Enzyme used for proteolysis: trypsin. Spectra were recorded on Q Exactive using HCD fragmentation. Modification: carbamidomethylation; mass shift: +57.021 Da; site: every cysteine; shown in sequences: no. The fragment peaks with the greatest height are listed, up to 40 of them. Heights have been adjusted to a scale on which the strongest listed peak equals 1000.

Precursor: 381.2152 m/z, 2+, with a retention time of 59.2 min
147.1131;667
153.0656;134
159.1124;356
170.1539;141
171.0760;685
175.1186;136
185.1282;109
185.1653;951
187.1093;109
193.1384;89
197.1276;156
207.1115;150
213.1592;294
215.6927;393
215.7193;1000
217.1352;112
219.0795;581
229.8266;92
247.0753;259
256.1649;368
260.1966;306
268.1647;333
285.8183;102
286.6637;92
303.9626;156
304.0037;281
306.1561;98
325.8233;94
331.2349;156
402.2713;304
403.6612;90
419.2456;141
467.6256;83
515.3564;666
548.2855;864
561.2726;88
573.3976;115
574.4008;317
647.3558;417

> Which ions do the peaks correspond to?
147.1131: y1
260.1966: y2
331.2349: y3
402.2713: y4
515.3564: y5
247.0753: b2
219.0795: a2
256.1649: internal LAA

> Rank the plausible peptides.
{"DMLAALK": "99%"}